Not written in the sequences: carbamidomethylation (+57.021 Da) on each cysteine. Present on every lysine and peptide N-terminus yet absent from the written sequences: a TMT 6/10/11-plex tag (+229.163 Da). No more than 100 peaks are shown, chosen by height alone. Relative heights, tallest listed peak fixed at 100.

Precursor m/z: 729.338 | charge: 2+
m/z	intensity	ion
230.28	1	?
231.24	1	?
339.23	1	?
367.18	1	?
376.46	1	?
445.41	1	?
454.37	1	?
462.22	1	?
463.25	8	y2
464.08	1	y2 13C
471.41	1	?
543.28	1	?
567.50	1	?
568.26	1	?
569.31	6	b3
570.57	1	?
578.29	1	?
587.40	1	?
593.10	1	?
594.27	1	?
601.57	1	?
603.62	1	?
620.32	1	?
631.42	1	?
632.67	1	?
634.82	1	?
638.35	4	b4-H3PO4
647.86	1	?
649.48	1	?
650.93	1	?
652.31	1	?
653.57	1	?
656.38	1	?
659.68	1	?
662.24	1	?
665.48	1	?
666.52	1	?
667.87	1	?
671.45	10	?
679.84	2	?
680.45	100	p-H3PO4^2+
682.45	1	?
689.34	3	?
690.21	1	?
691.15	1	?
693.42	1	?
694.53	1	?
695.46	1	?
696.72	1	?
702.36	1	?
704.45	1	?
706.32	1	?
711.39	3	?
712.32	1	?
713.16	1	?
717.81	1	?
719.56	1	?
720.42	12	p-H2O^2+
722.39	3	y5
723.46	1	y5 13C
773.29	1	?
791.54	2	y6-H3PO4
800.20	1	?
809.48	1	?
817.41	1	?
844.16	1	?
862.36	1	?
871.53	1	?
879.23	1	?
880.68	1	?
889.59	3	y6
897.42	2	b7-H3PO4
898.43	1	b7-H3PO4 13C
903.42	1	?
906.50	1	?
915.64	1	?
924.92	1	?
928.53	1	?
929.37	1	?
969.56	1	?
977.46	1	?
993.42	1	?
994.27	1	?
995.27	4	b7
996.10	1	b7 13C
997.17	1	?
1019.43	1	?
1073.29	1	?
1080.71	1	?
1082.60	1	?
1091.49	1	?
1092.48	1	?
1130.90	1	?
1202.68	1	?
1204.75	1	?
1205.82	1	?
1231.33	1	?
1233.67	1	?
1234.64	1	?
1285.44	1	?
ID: HSDS(+79.97)GSDSK 90%; else HSDSGS(+79.97)DSK 5%
Elemental formula: C50[13C]8H95N14[15N]2O25P
Monoisotopic mass: 1456.6601 Da
Matched intensity: 76%
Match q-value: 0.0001
Protein match: Protein bassoon (Bsn, O88737)
Residues: 2644-2652
Precursor neutral mass: 1456.661 Da
Stretches of unproven order: H1-D3, G5-D7, S8-K9

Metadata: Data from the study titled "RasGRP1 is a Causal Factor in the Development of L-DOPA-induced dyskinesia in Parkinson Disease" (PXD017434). Organism of origin: Mus musculus. Conditions of this sample: material: striatum; treatment: L-DOPA; extract: phosphopeptide enrichment (Fe-NTA). Peptides were generated by digestion with trypsin. The spectra come from Orbitrap Fusion, and fragmentation was by CID. Fragments were measured at unit resolution, so match them within 0.5 m/z.